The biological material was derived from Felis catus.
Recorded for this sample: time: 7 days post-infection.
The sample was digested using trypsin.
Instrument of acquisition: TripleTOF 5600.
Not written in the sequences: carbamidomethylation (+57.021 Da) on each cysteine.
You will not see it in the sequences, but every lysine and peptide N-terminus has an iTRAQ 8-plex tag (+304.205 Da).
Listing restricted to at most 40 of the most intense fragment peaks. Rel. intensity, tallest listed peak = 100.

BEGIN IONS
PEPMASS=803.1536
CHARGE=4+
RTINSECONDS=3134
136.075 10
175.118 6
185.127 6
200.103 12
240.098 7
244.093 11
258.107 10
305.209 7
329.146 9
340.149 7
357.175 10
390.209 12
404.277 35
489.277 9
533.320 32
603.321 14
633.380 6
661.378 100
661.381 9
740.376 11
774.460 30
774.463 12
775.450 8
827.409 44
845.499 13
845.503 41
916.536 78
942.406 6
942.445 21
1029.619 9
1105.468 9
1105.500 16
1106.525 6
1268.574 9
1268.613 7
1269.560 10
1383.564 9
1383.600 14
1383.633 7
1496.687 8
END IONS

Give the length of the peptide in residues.
25 residues long.

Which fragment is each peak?
175.12  y1
390.21  y3
489.28  y4
603.32  y5
740.38  y6
827.41  y7
942.45  y8
1105.50  y9
1268.57  y10
1383.60  y11
1496.69  y12
404.28  b1
533.32  b2
661.38  b3
774.46  b4
845.50  b5
916.54  b6
1029.62  b7
633.38  a3
185.13  internal-IA
200.10  internal-AQ
240.10  internal-EQ-H2O
244.09  internal-NE
258.11  internal-EQ
329.15  internal-AQE
357.18  internal-ELN
136.08  imm Y

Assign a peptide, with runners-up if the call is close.
VEQIAAIAQELNELDYYDSHNVNTR
Conf.: near certain

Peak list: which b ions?
b1, b2, b3, b4, b5, b6 and b7.